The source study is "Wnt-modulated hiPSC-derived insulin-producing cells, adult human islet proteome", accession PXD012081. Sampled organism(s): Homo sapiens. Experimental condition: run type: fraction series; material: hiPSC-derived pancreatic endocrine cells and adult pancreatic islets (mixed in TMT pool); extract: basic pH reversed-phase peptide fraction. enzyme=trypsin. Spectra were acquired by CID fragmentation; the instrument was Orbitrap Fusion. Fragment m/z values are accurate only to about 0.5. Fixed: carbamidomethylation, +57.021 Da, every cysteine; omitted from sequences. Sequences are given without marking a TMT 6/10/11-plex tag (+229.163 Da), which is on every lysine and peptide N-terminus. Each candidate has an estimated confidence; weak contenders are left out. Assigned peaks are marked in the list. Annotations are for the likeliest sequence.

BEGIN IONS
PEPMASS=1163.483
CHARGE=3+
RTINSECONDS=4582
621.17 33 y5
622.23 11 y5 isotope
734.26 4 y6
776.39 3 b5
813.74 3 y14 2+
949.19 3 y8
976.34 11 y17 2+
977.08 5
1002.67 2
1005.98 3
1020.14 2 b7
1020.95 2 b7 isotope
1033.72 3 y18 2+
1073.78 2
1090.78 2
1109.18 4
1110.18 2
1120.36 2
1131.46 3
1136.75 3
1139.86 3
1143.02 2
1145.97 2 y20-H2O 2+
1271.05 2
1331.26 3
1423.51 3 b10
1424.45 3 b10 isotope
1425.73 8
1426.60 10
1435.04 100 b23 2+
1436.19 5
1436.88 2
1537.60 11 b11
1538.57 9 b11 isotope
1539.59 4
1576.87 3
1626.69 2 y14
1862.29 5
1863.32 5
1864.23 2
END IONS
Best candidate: SCADIDECENNPDICDGGQCTNIPGEYR - 90%
Modified residues: only the fixed ones; Elemental formula: C135[13C]4H215N40[15N]O56S4; Calculated mass: 3487.4224 Da; Backbone bonds with an ion: 8 of 27; Protein match: Fibrillin-2 (FBN2, P35556); Location: 1280-1307; Protein's organism: Homo sapiens; Order not shown by the fragments: S1-I5, D6-E7, C8-N10, P12-I14, C15-C20, T21-N22, P24-R28